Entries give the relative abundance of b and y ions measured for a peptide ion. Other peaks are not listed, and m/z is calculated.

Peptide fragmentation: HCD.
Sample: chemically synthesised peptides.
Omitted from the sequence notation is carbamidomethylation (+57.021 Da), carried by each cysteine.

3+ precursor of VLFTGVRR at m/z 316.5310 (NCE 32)
175.119 999 y1
213.160 70 b2
215.648 20 y3²⁺
244.159 100 y4²⁺
294.682 430 y5²⁺
368.217 999 y6²⁺
424.759 470 y7²⁺
430.288 20 y3
487.310 230 y4
518.297 10 b5
588.358 350 y5
735.426 90 y6

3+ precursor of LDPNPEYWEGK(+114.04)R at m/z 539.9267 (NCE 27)
175.119 70 y1
209.132 10 y2²⁺
229.118 519 b2
237.643 30 y3²⁺
302.164 20 y4²⁺
395.204 70 y5²⁺
417.257 80 y2
440.214 60 b4
474.278 589 y3
476.735 40 y6²⁺
537.267 30 b5
589.783 889 y8²⁺
603.321 539 y4
646.805 160 y9²⁺
666.309 110 b6
695.331 999 y10²⁺
752.844 100 y11²⁺
789.400 390 y5
829.373 70 b7
952.464 260 y6
1015.452 30 b8
1081.506 60 y7
1178.559 490 y8
1292.602 20 y9

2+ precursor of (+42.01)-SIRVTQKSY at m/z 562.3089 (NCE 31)
182.081 200 y1
269.113 450 y2
300.179 20 b5²⁺
397.208 160 y3
399.235 170 b3
428.256 30 b7²⁺
471.772 999 b8²⁺
497.788 10 y8²⁺
498.303 160 b4
525.267 20 y4
599.351 340 b5
626.314 20 y5
725.383 20 y6
727.410 899 b6
855.505 659 b7
881.484 20 y7
942.537 20 b8

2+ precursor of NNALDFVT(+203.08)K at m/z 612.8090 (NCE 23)
147.113 100 y1
229.093 999 b2
300.130 889 b3
413.214 190 b4
451.240 40 y2
528.241 80 b5
550.308 10 y3
675.310 70 b6
697.377 100 y4
774.378 170 b7
812.404 340 y5
925.488 450 y6
996.525 470 y7

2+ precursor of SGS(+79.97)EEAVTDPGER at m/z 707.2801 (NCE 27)
175.119 30 y1
312.059 80 b3
361.183 10 y3
441.102 50 b4
458.236 999 y4
570.144 80 b5
573.263 180 y5
641.181 70 b6
674.310 559 y6
740.250 40 b7
773.379 400 y7
844.416 460 y8
956.324 10 b9
973.458 270 y9
1102.501 130 y10

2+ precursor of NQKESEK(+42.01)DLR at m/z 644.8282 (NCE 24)
175.119 100 y1
243.109 500 b2
288.203 999 y2
371.204 70 b3
403.230 80 y3
500.246 210 b4
523.777 599 y8²⁺
573.336 130 y4
587.278 40 b5
587.807 260 y9²⁺
702.378 60 y5
716.321 80 b6
789.410 480 y6
918.453 859 y7
1001.453 699 b8
1046.548 649 y8
1114.537 40 b9

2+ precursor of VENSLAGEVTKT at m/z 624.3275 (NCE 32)
120.066 30 y1
229.118 999 b2
248.160 310 y2
343.161 210 b3
349.208 300 y3
430.193 140 b4
448.277 180 y4
543.277 40 b5
577.319 60 y5
614.314 20 b6
634.341 420 y6
671.336 50 b7
705.378 649 y7
800.378 20 b8
818.462 240 y8
905.494 230 y9
1019.537 509 y10
1148.579 120 y11

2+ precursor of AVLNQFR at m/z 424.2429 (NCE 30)
171.113 220 b2
175.119 70 y1
284.197 10 b3
322.187 60 y2
339.190 30 y5²⁺
450.246 100 y3
564.289 450 y4
677.373 999 y5
776.441 30 y6

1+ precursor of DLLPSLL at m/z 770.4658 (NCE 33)
132.102 20 y1
229.118 380 b2
245.186 320 y2
332.218 80 y3
342.202 150 b3
429.271 999 y4
439.255 40 b4
526.287 320 b5
542.355 519 y5
639.371 130 b6

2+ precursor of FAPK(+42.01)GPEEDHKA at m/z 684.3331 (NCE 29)
218.150 30 y2
219.113 50 b2
355.209 70 y3
470.236 10 y4
486.271 20 b4
526.754 30 y9²⁺
575.280 999 y10²⁺
599.278 10 y5
610.799 40 y11²⁺
825.374 30 y7
882.395 130 y8
1052.501 30 y9
1149.553 140 y10